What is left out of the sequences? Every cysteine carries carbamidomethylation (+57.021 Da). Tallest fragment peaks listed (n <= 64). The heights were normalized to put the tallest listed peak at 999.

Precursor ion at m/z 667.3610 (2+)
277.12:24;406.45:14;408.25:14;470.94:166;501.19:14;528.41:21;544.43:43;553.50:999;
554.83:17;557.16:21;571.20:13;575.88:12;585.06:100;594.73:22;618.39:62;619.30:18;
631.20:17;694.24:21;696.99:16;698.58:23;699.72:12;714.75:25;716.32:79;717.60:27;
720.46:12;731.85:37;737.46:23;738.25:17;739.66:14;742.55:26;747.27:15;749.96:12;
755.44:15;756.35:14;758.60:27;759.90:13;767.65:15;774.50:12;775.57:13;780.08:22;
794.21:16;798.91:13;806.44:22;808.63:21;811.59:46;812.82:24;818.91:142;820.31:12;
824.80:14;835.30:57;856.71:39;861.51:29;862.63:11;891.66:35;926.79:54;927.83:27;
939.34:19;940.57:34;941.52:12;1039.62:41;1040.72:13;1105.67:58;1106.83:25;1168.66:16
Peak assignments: y5+ = 618.39, y7+ +SR = 861.51, y9+ +PF = 1105.67, y9++ = 553.50, b6+ = 716.32, b9+ +PIL = 1039.62, b10++ +E = 585.06, y2-H2O+ = 277.12, y5+ 13C = 619.30, y7+ 13C = 862.63, b9+ 13C = 1040.72, y9+ 13C = 1106.83
Ranking:
1. DIPFSRPILEF 99%
Mods: none | Theoretical neutral mass: 1332.7078 Da | Protein: Translation initiation factor eIF2B subunit alpha (gcn3, Q9USP0) | Protein positions: 259-269 | Protein's organism: Schizosaccharomyces pombe | Observed mass: 1332.707 Da | Residues whose order the peaks leave open: D1-I2, P3-F4, S5-R6, P7-L9

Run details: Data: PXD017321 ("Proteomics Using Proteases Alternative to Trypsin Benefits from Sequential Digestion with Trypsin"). Source species: Schizosaccharomyces pombe OY26. Conditions of this sample: strain: oy26; material: whole cell lysate; extract: in-gel digest with AspN. Protease: Asp-N. Data were collected with CID fragmentation on LTQ Orbitrap Elite. Low-resolution MS/MS; allow 0.5 m/z on fragment masses.